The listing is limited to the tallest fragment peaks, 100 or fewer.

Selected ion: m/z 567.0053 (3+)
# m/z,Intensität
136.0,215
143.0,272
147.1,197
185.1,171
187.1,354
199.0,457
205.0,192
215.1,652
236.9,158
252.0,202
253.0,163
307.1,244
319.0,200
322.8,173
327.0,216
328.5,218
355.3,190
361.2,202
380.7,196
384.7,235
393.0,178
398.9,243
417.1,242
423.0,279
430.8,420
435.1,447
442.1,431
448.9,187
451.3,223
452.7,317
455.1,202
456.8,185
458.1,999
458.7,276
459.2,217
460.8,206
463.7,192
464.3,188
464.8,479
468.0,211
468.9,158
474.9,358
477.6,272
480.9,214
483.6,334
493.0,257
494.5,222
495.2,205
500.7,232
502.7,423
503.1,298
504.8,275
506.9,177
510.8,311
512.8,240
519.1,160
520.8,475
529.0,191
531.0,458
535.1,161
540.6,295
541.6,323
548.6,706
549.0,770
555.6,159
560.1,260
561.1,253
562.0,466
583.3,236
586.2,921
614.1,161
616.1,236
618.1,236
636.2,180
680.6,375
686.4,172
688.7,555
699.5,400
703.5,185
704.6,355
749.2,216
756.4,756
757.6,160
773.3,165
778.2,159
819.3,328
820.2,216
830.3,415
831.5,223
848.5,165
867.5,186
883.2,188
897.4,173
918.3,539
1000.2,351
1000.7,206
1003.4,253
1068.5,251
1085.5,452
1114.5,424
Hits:
#1 IRFPATSGIGIKPVSR (prob. 99%)
PTMs: none | Chemical formula: C77H131N23O20 | Precursor mass error: -0.0 ppm | Matched intensity: 19% | Bonds covered: 10 of 15 | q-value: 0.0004 | Protein: Isocitrate dehydrogenase [NADP] (icd1, Q0K790) | Position in protein: 188-203 | Organism: Cupriavidus necator | Order not shown by the fragments: I1-F3, P4-A5, V14-R16
Matched peaks: 458.1 is y4, 586.2 is y5, 756.4 is y7, 435.1 is y8²⁺, 1114.5 is y11, 830.3 is b8, 699.5 is y6, 417.1 is b3, 500.7 is b10²⁺, 831.5 is b8+i, 361.2 is y3, 686.4 is b6, 773.3 is b7

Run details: The material is from Cupriavidus necator H16. Conditions of this sample: strain: H16 (ATCC 17699); material: cell pellet; medium: defined minimal medium DSM 55 modified. Proteolytic enzyme: trypsin. Measurements were performed with Orbitrap Fusion Lumos as the instrument. Fragment m/z values are accurate only to about 0.5.